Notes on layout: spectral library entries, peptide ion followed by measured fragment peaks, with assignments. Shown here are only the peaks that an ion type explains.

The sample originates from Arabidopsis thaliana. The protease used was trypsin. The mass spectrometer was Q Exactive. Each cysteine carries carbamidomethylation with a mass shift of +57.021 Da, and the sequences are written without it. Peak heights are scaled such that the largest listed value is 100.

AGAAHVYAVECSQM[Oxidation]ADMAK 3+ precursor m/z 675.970
(129.067, 25) b2, (129.103, 25) y1-H2O, (130.087, 15) y1-NH3, (133.044, 25) immonium C(cam), (136.077, 74) immonium Y, (143.082, 9) int(AA),
(147.114, 31) y1, (201.125, 29) y2-NH3, (216.099, 10) int(SQ), (218.151, 21) y2, (272.072, 31) int(EC-H2O), (290.082, 33) int(EC),
(349.192, 21) y3, (408.199, 19) b5, (464.221, 21) y4, (479.276, 15) a6, (507.270, 46) b6, (535.259, 29) y5,
(618.296, 19) y6-CH4SO, (670.334, 40) b7, (682.290, 23) y6, (713.381, 15) a8, (741.372, 100) b8, (793.334, 12) y7-NH3,
(810.353, 11) y7, (833.388, 22) y8-CH4SO, (840.442, 53) b9, (897.385, 29) y8, (969.485, 35) b10, (993.420, 14) y9-CH4SO,
(1057.418, 17) y9
Match probability: 99%

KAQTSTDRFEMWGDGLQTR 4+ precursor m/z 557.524
(120.082, 44) immonium F, (159.093, 93) immonium W, (173.057, 5) int(GD), (175.120, 26) y1, (200.105, 6) int(AQ), (230.115, 6) int(QT),
(249.125, 4) int(FE-CO), (276.168, 28) y2, (277.120, 6) int(FE), (386.217, 7) y3-H2O, (387.202, 19) y3-NH3, (404.228, 100) y3,
(517.312, 15) y4, (574.339, 54) y5, (582.789, 49) b10 2+, (639.800, 6) b11-NH3 2+, (648.311, 43) b11 2+, (689.361, 29) y6,
(728.374, 22) y7-H2O, (746.388, 44) y7, (855.884, 11) b15 2+, (1164.562, 7) b10
Match probability: 99%